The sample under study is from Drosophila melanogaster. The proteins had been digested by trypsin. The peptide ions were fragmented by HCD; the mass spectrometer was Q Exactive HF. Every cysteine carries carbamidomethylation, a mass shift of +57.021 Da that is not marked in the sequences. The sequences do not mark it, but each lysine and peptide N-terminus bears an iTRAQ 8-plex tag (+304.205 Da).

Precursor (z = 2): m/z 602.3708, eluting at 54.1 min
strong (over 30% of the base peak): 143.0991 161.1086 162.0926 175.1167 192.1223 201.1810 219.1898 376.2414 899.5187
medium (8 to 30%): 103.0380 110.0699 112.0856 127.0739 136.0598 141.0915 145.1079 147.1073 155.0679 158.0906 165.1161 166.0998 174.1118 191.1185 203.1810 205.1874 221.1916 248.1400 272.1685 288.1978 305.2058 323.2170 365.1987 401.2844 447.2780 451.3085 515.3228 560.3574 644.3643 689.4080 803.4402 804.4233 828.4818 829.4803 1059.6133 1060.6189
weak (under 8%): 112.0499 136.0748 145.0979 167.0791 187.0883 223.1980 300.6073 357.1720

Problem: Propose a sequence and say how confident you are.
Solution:
#1 AAIENILR (99%)

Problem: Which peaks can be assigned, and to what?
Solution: 112.0856 is Imm-R-NH3, 158.0906 is y1-NH3, 175.1167 is y1, 288.1978 is y2, 305.2058 is whole tag, 357.1720 is int(IEN), 376.2414 is b1, 401.2844 is y3, 447.2780 is b2, 515.3228 is y4, 560.3574 is b3, 644.3643 is y5, 689.4080 is b4, 803.4402 is b5, 828.4818 is y7

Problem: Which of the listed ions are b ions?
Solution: b1, b2, b3, b4 and b5.

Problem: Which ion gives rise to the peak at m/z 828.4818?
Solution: What appears at m/z 828.4818 is y7, namely the last 7 residues (AIENILR), charge 1+.

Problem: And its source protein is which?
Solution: Inositol-3-phosphate synthase (Inos, O97477), residues 490 to 497.

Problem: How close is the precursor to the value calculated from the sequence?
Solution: That is an error of -1.6 ppm, since the calculated m/z is 602.3718.